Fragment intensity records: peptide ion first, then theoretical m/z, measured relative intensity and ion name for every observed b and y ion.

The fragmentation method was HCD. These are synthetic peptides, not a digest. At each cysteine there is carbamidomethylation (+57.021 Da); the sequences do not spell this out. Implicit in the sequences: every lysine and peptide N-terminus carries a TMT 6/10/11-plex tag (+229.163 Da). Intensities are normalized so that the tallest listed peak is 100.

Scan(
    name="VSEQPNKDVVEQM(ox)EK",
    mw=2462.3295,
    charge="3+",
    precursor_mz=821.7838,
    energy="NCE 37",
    productMz=np.array([329.239, 376.276, 416.271, 505.318, 545.313, 621.366, 652.354, 673.372, 678.880, 728.414, 777.948, 780.412, 842.470, 884.468, 895.990, 906.499, 909.455, 1008.523, 1068.056, 1107.592, 1356.752, 1455.821, 1554.889]),
    relInt=np.array([31, 29, 10, 17, 31, 10, 4, 40, 100, 35, 27, 4, 29, 6, 6, 17, 4, 2, 2, 2, 6, 2, 2]),
    ann=["b1", "y1", "b2", "y2", "b3", "b7++", "y3", "b4", "b8++", "b9++", "b10++", "y4", "b11++", "b6", "y11++", "b12++", "y5", "y6", "y14++", "y7", "b8", "b9", "b10"]
)

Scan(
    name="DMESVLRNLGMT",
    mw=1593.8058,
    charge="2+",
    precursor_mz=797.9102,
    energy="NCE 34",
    productMz=np.array([251.106, 345.197, 476.238, 530.787, 587.808, 605.280, 644.350, 672.861, 691.356, 692.312, 738.381, 791.381, 904.465, 990.540, 1119.583, 1250.623]),
    relInt=np.array([12, 100, 38, 62, 38, 50, 25, 75, 25, 62, 100, 75, 38, 38, 12, 62]),
    ann=["y2", "b1", "b2", "b7++", "b8++", "b3", "b9++", "b10++", "y6", "b4", "b11++", "b5", "b6", "y9", "y10", "y11"]
)

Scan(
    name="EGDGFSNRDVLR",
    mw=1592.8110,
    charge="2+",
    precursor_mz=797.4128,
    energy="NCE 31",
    productMz=np.array([175.119, 288.203, 359.213, 387.271, 416.234, 502.298, 531.261, 532.286, 588.283, 604.281, 618.310, 653.815, 658.399, 710.357, 822.383, 936.426, 1063.564, 1092.527, 1207.554, 1235.613, 1306.623, 1419.707]),
    relInt=np.array([45, 4, 15, 67, 3, 17, 100, 100, 4, 8, 45, 4, 2, 20, 3, 4, 67, 8, 53, 6, 3, 22]),
    ann=["y1", "y2", "b1", "y3", "b2", "y4", "b3", "y9++", "b4", "b9++", "y11++", "b10++", "y5", "b11++", "b6", "b7", "y9", "b8", "b9", "y11", "b10", "b11"]
)

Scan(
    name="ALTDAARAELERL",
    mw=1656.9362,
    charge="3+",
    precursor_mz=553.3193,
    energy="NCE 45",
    productMz=np.array([132.102, 288.203, 301.207, 414.291, 417.246, 443.759, 464.774, 479.277, 514.796, 515.339, 530.330, 564.814, 621.356, 622.833, 630.366, 659.372, 685.878, 701.403, 730.409, 772.440]),
    relInt=np.array([4, 14, 34, 27, 18, 1, 11, 2, 19, 7, 11, 36, 6, 9, 100, 8, 13, 23, 20, 8]),
    ann=["y1", "y2", "b1", "b2", "y3", "y7++", "b7++", "y8++", "y9++", "b3", "y4", "b9++", "b10++", "y11++", "b4", "y5", "b11++", "b5", "y6", "b6"]
)

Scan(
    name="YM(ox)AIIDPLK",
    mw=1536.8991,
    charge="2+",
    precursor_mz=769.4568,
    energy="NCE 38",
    productMz=np.array([376.276, 393.234, 489.360, 540.269, 586.413, 611.306, 701.440, 724.390, 814.524, 837.474, 927.608, 952.501, 998.645, 1162.638]),
    relInt=np.array([30, 15, 3, 4, 100, 6, 10, 7, 7, 2, 3, 16, 3, 1]),
    ann=["y1", "b1", "y2", "b2", "y3", "b3", "y4", "b4", "y5", "b5", "y6", "b6", "y7", "b8"]
)

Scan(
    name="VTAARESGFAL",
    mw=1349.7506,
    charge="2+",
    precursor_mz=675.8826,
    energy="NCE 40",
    productMz=np.array([132.102, 203.139, 329.239, 350.207, 364.734, 429.256, 430.286, 472.772, 572.361, 574.817, 610.335, 728.462, 779.405, 850.442, 921.479, 1001.558, 1022.527, 1148.626]),
    relInt=np.array([38, 58, 100, 2, 42, 18, 43, 8, 68, 49, 38, 3, 10, 12, 24, 5, 86, 9]),
    ann=["y1", "y2", "b1", "y3", "b5++", "b6++", "b2", "b7++", "b4", "b9++", "b10++", "b5", "y7", "y8", "y9", "b8", "y10", "b9"]
)

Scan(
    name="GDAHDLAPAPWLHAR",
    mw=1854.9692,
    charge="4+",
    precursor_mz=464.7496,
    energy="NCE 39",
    productMz=np.array([175.119, 192.111, 246.156, 305.661, 341.693, 363.174, 383.215, 390.219, 402.219, 419.716, 455.235, 473.256, 474.264, 496.299, 503.761, 539.280, 682.378, 725.342, 779.431, 838.426, 850.468, 909.463, 947.521]),
    relInt=np.array([33, 4, 9, 17, 2, 100, 23, 9, 26, 39, 39, 24, 4, 27, 6, 5, 18, 8, 14, 3, 4, 4, 3]),
    ann=["y1", "y3++", "y2", "b4++", "y5++", "b5++", "y3", "y6++", "b2", "b6++", "b7++", "b3", "y8++", "y4", "b8++", "b9++", "y5", "b5", "y6", "b6", "y7", "b7", "y8"]
)

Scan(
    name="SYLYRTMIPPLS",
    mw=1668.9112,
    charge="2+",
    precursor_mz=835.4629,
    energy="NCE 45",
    productMz=np.array([219.134, 316.187, 317.202, 413.239, 480.266, 507.285, 572.805, 593.350, 629.347, 677.873, 756.413, 758.412, 912.514, 1013.562, 1144.602]),
    relInt=np.array([17, 65, 49, 85, 71, 24, 24, 100, 6, 7, 48, 4, 8, 10, 14]),
    ann=["y2", "y3", "b1", "y4", "b2", "b6++", "b7++", "b3", "b8++", "b9++", "b4", "y7", "b5", "b6", "b7"]
)

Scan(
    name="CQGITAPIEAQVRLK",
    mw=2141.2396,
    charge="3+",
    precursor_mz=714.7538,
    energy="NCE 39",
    productMz=np.array([323.234, 372.768, 376.276, 390.201, 472.316, 489.360, 518.259, 575.281, 593.379, 641.906, 645.461, 677.424, 688.365, 727.948, 784.490, 789.413, 813.001, 860.450, 872.588, 877.030, 943.625, 1070.587, 1072.668, 1199.629, 1282.804, 1454.889]),
    relInt=np.array([4, 6, 100, 65, 77, 53, 37, 70, 9, 57, 7, 24, 53, 29, 9, 48, 14, 74, 11, 16, 18, 6, 7, 7, 38, 13]),
    ann=["y3++", "y4++", "y1", "b1", "y6++", "y2", "b2", "b3", "y8++", "y9++", "y3", "y10++", "b4", "y11++", "y12++", "b5", "y13++", "b6", "y5", "y14++", "y6", "b8", "y7", "b9", "y9", "y11"]
)

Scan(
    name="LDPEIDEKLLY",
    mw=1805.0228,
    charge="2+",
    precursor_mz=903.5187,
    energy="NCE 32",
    productMz=np.array([343.254, 458.281, 684.377, 699.898, 756.440, 765.507, 797.461, 812.982, 894.550, 912.488, 1009.577, 1041.530, 1122.661, 1348.756, 1463.783]),
    relInt=np.array([12, 100, 6, 15, 23, 7, 3, 26, 19, 14, 5, 3, 4, 43, 6]),
    ann=["b1", "b2", "b4", "b8++", "b9++", "y4", "b5", "b10++", "y5", "b6", "y6", "b7", "y7", "y9", "y10"]
)

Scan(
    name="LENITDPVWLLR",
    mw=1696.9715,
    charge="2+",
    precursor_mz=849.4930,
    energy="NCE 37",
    productMz=np.array([175.119, 288.203, 343.254, 401.287, 472.297, 586.340, 587.366, 699.424, 783.488, 800.472, 915.498, 999.562, 1012.551, 1111.620, 1112.646, 1226.689, 1297.699, 1355.732]),
    relInt=np.array([14, 2, 12, 2, 12, 12, 4, 7, 100, 5, 53, 4, 1, 11, 6, 5, 2, 6]),
    ann=["y1", "y2", "b1", "y3", "b2", "b3", "y4", "b4", "y6", "b5", "b6", "y8", "b7", "b8", "y9", "y10", "b9", "y11"]
)

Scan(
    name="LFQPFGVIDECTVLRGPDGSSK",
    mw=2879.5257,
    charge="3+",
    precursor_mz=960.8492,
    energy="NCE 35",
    productMz=np.array([343.254, 376.276, 438.735, 463.308, 490.323, 516.785, 550.340, 573.327, 607.361, 618.381, 622.862, 673.385, 715.434, 722.388, 753.401, 817.922, 819.441, 862.502, 875.436, 876.462, 919.524, 931.978, 981.512, 1003.043, 1010.023, 1018.592, 1031.553, 1032.564, 1083.557, 1131.676, 1132.083, 1137.593, 1145.648, 1166.104, 1196.112, 1244.716, 1246.703, 1253.136, 1269.647, 1345.764, 1375.746, 1505.794, 1535.777, 1634.837, 1636.824, 1735.893, 1749.864, 1862.948]),
    relInt=np.array([52, 12, 2, 5, 47, 3, 3, 2, 73, 82, 3, 3, 2, 3, 14, 54, 10, 10, 10, 31, 12, 12, 5, 8, 17, 16, 2, 4, 11, 8, 100, 41, 3, 1, 8, 2, 18, 2, 21, 2, 5, 2, 1, 5, 1, 1, 3, 3]),
    ann=["b1", "y1", "y7++", "y2", "b2", "y8++", "y3", "y9++", "y4", "b3", "y10++", "y11++", "b4", "y5", "y12++", "y13++", "y6", "b5", "y14++", "y7", "b6", "y15++", "y16++", "b15++", "y17++", "b7", "b16++", "y8", "y18++", "b8", "y19++", "b18++", "y9", "b19++", "y20++", "y10", "b9", "b21++", "y21++", "y11", "b10", "y12", "b11", "y13", "b12", "b13", "y14", "y15"]
)